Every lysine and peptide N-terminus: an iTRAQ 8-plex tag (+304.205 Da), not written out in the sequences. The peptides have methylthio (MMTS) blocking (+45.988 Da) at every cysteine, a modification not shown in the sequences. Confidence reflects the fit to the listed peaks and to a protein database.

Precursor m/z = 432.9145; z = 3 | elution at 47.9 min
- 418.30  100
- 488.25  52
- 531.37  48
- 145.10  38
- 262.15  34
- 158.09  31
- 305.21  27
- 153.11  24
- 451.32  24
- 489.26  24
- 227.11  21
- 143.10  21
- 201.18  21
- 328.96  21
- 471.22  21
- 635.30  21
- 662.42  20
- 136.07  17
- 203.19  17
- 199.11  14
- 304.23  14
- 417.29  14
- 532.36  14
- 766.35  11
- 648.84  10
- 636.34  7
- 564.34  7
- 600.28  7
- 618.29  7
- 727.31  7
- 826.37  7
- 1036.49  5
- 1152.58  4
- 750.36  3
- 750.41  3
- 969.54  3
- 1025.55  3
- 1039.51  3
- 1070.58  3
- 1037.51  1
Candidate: LLMFPESR - 99%
Mods: only the fixed ones
Precursor error: +0.2 ppm
Matched intensity: 47%
Measured neutral mass: 1295.722 Da
Residues the ladder does not order: P5-E6, S7-R8
Fragment ions:
m/z 262.15: y2 +SR
m/z 488.25: y4 +PE
m/z 635.30: y5 +F
m/z 766.35: y6 +M
m/z 418.30: b1 +L
m/z 531.37: b2 +L
m/z 662.42: b3 +M
m/z 471.22: y4-NH3
m/z 618.29: y5-NH3
m/z 305.21: whole tag

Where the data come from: The sample derives from Homo sapiens. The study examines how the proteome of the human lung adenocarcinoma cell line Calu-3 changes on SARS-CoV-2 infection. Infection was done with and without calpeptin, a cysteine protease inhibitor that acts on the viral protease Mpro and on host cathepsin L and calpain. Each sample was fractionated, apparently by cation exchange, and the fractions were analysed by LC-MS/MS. Experimental condition: strain: Calu-3; material: cells. Digestion enzyme: trypsin. The measurements were made on TripleTOF 5600.